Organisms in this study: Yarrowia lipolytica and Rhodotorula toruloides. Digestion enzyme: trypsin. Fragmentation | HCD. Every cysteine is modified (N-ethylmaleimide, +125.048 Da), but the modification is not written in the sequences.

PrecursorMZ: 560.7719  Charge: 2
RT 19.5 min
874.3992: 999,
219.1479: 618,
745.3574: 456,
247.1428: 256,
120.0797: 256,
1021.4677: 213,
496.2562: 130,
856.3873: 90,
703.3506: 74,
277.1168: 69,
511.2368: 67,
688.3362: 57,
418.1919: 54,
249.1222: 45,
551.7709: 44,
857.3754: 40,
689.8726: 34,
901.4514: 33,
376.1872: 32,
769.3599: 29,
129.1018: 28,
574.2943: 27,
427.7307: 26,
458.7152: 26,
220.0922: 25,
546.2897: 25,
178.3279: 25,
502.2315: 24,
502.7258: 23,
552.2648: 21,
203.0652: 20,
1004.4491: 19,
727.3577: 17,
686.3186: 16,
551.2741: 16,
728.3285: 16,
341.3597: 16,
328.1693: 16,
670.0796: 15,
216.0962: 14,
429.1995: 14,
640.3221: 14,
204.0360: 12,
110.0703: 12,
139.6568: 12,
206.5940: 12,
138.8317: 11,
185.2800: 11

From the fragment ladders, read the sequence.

Precursor (2+) at m/z 560.7719: neutral mass 1119.529 Da.

y fragments, read from the C-terminus, starting with one water and one proton (19.018):
y2 220.0922: +201.0744 = tentatively N + S, order unknown
y4 418.1919: +198.0997 = tentatively P + T, order unknown
y5 574.2943: +156.1024 = R
y6 688.3362: +114.0419 = N
y7 745.3574: +57.0212 = G
y8 874.3992: +129.0418 = E
y9 1021.4677: +147.0685 = F
Gap between the last y ion and the whole peptide (MH+): 99.07 = V

b ions, from the N-terminus, starting at a proton (1.007):
b2 247.1428: +246.1355 = tentatively F + V, order unknown
b3 376.1872: +129.0444 = E
b? 703.3506: +327.1634 = an open gap
b? 901.4514: +198.1008 = tentatively P + T, order unknown
The whole peptide (MH+ - H2O) lies 201.07 above the last b ion, matching tentatively N + S, order unknown

Result: VFEGNR<198.1008><201.0744>, incomplete where a mass is shown.

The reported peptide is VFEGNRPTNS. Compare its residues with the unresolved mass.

198.1008 Da is PT, whose residues add up to 198.100.
201.0744 Da is NS, whose residues add up to 201.075.
Its calculated mass is 1119.531 Da, and the precursor gives 1119.529.

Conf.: 0.99
Fragment ions: imm. F 120.0797, y2-NH3 203.0652, int. TN 216.0962, a2 219.1479, y2 220.0922, b2 247.1428, int. FE-CO 249.1222, int. FE 277.1168, int. GNR 328.1693, b3 376.1872, y4 418.1919, y9-H2O^2+ 502.2315, y9-NH3^2+ 502.7258, y9^2+ 511.2368, p-H2O^2+ 551.7709, y5 574.2943, b6-NH3 686.3186, y6 688.3362, b6 703.3506, y7-NH3 728.3285, y7 745.3574, y8-H2O 856.3873, y8-NH3 857.3754, y8 874.3992, b8 901.4514, y9-NH3 1004.4491, y9 1021.4677